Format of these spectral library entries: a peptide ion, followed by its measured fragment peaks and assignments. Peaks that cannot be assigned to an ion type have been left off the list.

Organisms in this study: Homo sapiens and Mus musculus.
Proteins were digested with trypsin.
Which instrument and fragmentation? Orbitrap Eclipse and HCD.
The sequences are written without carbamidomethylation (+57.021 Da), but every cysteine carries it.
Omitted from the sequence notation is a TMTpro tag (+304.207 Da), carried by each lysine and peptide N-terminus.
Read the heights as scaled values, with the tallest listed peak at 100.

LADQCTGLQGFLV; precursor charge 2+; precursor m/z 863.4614
120.081 37 immonium F
186.087 14 QG internal
244.093 12 DQ internal
305.214 21 cleaved tag
333.156 13 QGF internal
390.304 14 a1
418.299 53 b1
489.336 51 b2
604.363 100 b3
732.421 67 b4
892.451 28 b5
993.499 19 b6
1032.510 12 b7-H2O
1050.520 63 b7
1135.608 13 a8
1163.604 14 b8
Confidence in the match: 99%